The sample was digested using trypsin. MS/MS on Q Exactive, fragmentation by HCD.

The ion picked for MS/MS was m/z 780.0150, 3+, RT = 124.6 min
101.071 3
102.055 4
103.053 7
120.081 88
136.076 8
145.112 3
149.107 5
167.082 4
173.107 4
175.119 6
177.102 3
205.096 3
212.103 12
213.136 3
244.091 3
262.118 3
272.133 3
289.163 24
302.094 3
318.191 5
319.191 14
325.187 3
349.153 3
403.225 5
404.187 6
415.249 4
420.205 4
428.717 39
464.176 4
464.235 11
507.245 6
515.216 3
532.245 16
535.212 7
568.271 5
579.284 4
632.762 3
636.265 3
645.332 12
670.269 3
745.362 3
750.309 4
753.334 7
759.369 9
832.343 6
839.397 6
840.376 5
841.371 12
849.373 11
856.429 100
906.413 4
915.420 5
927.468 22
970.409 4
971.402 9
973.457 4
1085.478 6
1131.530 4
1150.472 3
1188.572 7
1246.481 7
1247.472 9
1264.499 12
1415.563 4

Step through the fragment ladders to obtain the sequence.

The precursor has m/z 780.0150 and charge 3+, which gives a neutral mass of 2337.023 Da.

The y ladder begins at 19.018 (water plus a proton) and is read from the C-terminus:
y1 175.119: +156.101 = R
y2 289.163: +114.044 = N
y3 404.187: +115.024 = D
y4 532.245: +128.058 = Q
y5 645.332: +113.087 = L/I
y6 759.369: +114.037 = N
y7 856.429: +97.060 = P
y8 927.468: +71.039 = A
y ion 1188.572: +261.104 = a gap that may be F + N (this step gives no order)
MH+ - last y ion: 1149.46 = a gap that this step does not resolve

With a proton (1.007) as the starting point, the b ladder from the N-terminus reads:
b ion 349.153: +348.146 = a gap that this step does not resolve
b ion 464.176: +115.023 = D
b ion 535.212: +71.036 = A
b ion 636.265: +101.053 = T
b ion 750.309: +114.044 = N
b ion 849.373: +99.064 = V
b ion 906.413: +57.040 = G
b ion 1150.472: +244.059 = a gap that may be D + E (this step gives no order)
b ion 1264.499: +114.027 = perhaps N, or G + G

b 1264.499 plus y 927.468 differs from the neutral mass plus two protons by 147.07 = F

These steps get as far as [348.146]DATNVG[244.059][114.027]FAPNLQDNR, leaving the gaps open. Leu and Ile weigh the same, so both are written L.

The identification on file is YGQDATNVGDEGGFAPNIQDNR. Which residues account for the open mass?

YGQ accounts for the 348.146 gap (calc. 348.143).
DE accounts for the 244.059 gap (calc. 244.070).
GG accounts for the 114.027 gap (calc. 114.043).
The peptide's calculated mass is 2337.026 Da.

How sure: almost certain
Annotation:
175.12 → y1
289.16 → y2
404.19 → y3
532.25 → y4
645.33 → y5
759.37 → y6
856.43 → y7
428.72 → y7^2
927.47 → y8
464.24 → y8^2
1188.57 → y11
349.15 → b3
464.18 → b4
535.21 → b5
636.27 → b6
750.31 → b7
849.37 → b8
906.41 → b9
1150.47 → b11
1264.50 → b13
272.13 → y2-NH3
515.22 → y4-NH3
839.40 → y7-NH3
420.21 → y7-NH3^2
832.34 → b8-NH3
1246.48 → b13-H2O
1247.47 → b13-NH3
177.10 → internal GF-CO
205.10 → internal GF
212.10 → internal PN
244.09 → internal QD
262.12 → internal GGF
325.19 → internal PNI
568.27 → internal PNIQD
101.07 → Imm-Q
102.06 → Imm-E
120.08 → Imm-F
136.08 → Imm-Y